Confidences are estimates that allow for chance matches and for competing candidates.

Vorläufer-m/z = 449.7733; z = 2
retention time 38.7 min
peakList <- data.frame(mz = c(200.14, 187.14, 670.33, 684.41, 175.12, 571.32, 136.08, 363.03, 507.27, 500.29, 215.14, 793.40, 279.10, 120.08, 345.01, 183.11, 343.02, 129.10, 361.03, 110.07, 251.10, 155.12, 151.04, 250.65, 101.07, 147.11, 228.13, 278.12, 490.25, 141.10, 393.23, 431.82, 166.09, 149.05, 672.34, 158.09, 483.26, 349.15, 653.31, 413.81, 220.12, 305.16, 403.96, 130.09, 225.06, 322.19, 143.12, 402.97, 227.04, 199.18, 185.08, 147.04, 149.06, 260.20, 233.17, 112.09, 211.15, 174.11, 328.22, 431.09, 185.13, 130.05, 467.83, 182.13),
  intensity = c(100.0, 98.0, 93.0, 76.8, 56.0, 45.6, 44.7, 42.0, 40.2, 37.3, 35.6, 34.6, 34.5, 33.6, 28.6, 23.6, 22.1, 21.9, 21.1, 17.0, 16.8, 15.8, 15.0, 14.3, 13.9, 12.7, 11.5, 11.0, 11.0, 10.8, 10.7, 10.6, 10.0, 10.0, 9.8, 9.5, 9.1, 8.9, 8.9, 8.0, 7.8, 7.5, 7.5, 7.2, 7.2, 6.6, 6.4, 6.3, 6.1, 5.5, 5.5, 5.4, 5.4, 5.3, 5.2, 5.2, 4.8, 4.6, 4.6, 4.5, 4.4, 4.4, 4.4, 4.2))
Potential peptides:
1) TLIAPLDR	95%
Molecular formula: C40H71N11O12; Monoisotopic mass: 897.5284 Da; Mass error: +4.1 ppm; Share of listed intensity explained: 31%; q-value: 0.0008; Species: Saccharomyces cerevisiae; Measured neutral mass: 897.532 Da; Residues whose order the peaks leave open: T1-L2, P5-D7
Peak assignments: 175.12 -> y1+ | 500.29 -> y4+ | 250.65 -> y4++ | 571.32 -> y5+ | 684.41 -> y6+ | 215.14 -> b2+ | 328.22 -> b3+ | 158.09 -> y1-NH3+ | 483.26 -> y4-NH3+ | 187.14 -> a2+ | 112.09 -> imm. R-NH3

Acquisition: Source species: Saccharomyces cerevisiae. Sample conditions: material: mitochondria; genotype: wild type; method: Orbitrap Exploris 480, DDA positive mode. enzyme=trypsin. The peptide ions were fragmented by HCD.